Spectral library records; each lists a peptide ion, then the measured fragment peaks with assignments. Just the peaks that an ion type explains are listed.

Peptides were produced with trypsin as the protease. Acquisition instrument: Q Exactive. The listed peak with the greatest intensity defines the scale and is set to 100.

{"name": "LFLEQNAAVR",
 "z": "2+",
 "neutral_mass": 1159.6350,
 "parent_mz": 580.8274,
 "mz_array": [101.07,120.08,143.12,158.09,171.11,175.12,215.14,233.17,243.11,243.13,257.12,257.16,261.16,274.19,314.15,328.20,345.22,356.19,416.26,530.31,641.34,658.36,769.40,770.39,787.41,883.47,900.49,1047.56],
 "intensity_array": [7,100,10,5,6,36,9,76,13,6,2,2,46,6,2,2,6,5,8,21,10,40,5,3,63,2,78,6],
 "assignment": ["immonium Q","immonium F","internal-AV-CO","y1-NH3","internal-AV","y1","internal-LE-CO","a2","internal-QN","internal-LE","internal-NAA","y2-NH3","b2","y2","internal-QNA","y3-NH3","y3","internal-NAAV","y4","y5","y6-NH3","y6","y7-H2O","y7-NH3","y7","y8-NH3","y8","y9"]}
Est. probability: 99%

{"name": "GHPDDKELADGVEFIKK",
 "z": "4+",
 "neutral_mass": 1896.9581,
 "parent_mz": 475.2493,
 "mz_array": [102.06,110.07,120.08,129.10,130.09,147.11,167.09,195.09,244.09,257.20,258.18,272.13,275.21,286.14,323.70,328.11,388.29,407.17,456.21,482.23,522.20,535.36,585.25,646.40,664.41,761.32,779.33,820.49,892.41],
 "intensity_array": [24,24,38,100,17,25,41,87,2,5,1,2,21,3,6,6,5,4,5,8,2,8,5,3,9,2,2,5,2],
 "assignment": ["immonium E","immonium H","immonium F","y1-H2O","y1-NH3","y1","a2","b2","internal-ADG","y2-H2O","y2-NH3","internal-DGV","y2","internal-GVE","y5-H2O^2","internal-PDD","y3","b4","internal-PDDK","b9^2","b5","y4","internal-PDDKE","y5-H2O","y5","b7-H2O","b7","y7","b8"]}
Est. probability: 99%

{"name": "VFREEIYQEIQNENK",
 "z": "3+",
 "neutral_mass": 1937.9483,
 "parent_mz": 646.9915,
 "mz_array": [101.07,102.06,120.08,129.10,130.09,136.08,147.11,244.13,261.16,372.19,504.24,614.29,615.27,632.30,633.33,661.33,746.42,774.42,838.41,909.48,937.48],
 "intensity_array": [27,24,43,84,51,100,93,5,15,4,5,6,9,13,14,92,8,48,5,15,12],
 "assignment": ["immonium Q","immonium E","immonium F","y1-H2O","y1-NH3","immonium Y","y1","y2-NH3","y2","y3-H2O","y4","y5-H2O","y5-NH3","y5","a5","b5","a6","b6","y13-NH3^2","a7","b7"]}
Est. probability: 99%

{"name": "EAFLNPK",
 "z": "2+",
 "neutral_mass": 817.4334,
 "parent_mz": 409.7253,
 "mz_array": [101.11,120.08,129.10,130.09,147.11,173.09,183.08,191.12,201.09,212.10,219.11,226.16,228.13,233.17,244.17,261.16,341.18,358.21,375.20,471.29,618.36],
 "intensity_array": [2,100,30,16,27,11,8,3,2,1,3,9,4,12,67,5,10,18,1,17,8],
 "assignment": ["immonium K","immonium F","y1-H2O","y1-NH3","y1","a2","b2-H2O","internal-AF-CO","b2","internal-NP","internal-AF","y2-H2O","internal-LN","internal-FL-CO","y2","internal-FL","y3-NH3","y3","internal-FLN","y4","y5"]}
Est. probability: 99%